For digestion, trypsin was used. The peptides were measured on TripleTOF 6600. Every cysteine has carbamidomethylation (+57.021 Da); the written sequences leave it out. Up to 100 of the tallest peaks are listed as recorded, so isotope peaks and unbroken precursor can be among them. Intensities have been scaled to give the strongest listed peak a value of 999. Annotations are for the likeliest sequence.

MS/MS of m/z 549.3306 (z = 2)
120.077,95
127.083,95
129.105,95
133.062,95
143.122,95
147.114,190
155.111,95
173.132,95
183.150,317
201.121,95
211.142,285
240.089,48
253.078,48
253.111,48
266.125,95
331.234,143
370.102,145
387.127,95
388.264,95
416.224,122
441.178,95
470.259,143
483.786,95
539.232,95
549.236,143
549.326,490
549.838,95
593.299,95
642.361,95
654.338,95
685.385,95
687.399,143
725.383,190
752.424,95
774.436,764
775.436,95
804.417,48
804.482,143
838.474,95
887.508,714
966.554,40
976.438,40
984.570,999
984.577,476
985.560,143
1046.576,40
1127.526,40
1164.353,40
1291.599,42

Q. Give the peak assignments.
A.
y1: 147.114
a2: 183.150
int(LS): 201.121
b2: 211.142
y3: 331.234
y9-H2O 2+: 483.786
prec 2+: 549.326
b6: 654.338
y6: 687.399
y7: 774.436
y7 isotope: 775.436
b8: 838.474
y8: 887.508
y9-H2O: 966.554
y9: 984.570

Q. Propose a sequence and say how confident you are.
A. IPLSNEIALK
Chance of being right: 99%
Also possible: n/a

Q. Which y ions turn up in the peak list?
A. y1, y3, y6, y7, y8 and y9.

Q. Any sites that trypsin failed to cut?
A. Missed sites: 0.

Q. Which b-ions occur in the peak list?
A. b2, b6 and b8.

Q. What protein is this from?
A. WD repeat-containing protein 70 (LOC101505847, A0A1S2XTQ5), residues 130 to 139.